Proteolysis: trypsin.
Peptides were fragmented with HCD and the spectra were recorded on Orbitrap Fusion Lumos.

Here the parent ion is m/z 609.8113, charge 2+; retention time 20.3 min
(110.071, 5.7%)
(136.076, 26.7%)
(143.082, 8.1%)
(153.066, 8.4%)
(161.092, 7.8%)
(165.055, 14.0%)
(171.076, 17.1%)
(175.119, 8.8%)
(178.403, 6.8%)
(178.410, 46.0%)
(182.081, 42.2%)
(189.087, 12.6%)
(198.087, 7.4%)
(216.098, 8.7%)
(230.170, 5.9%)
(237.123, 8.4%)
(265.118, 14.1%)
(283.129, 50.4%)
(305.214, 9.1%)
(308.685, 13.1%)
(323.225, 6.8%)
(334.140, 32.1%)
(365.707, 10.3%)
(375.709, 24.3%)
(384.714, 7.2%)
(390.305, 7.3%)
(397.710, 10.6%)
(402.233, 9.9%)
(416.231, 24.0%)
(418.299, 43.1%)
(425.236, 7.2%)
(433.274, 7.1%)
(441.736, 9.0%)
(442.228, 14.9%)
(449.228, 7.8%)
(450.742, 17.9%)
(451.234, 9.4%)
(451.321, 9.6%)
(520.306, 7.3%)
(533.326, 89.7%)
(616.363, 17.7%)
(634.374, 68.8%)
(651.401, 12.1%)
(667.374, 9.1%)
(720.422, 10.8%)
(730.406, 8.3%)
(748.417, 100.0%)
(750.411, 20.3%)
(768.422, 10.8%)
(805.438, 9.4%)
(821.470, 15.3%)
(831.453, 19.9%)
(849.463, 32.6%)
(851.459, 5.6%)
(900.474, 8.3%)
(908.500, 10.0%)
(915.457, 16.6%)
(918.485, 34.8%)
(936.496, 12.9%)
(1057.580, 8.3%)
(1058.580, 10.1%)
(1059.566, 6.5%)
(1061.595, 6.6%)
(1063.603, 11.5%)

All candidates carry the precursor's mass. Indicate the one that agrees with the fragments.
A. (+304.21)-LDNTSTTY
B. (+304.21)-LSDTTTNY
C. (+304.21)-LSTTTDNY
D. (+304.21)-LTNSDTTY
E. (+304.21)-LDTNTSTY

The answer is E. Matched b and y ions per candidate: 6 for A, 2 for B, 2 for C, 5 for D and 8 for E.

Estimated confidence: high
Fragment assignments:
* 748.417 = b4
* 533.326 = b2
* 634.374 = b3
* 283.129 = y2
* 418.299 = b1
* 182.081 = y1
* 918.485 = b6-18
* 849.463 = b5
* 136.076 = imm. Y
* 831.453 = b5-18
* 616.363 = b3-18
* 171.076 = int TS-18
* 821.470 = a5
* 265.118 = y2-18
* 936.496 = b6
* 189.087 = int TS
* 720.422 = a4
* 908.500 = a6
* 305.214 = intact tag
* 216.098 = int TN
* 730.406 = b4-18
* 161.092 = int TS-28
* 198.087 = int TN-18
* 390.305 = a1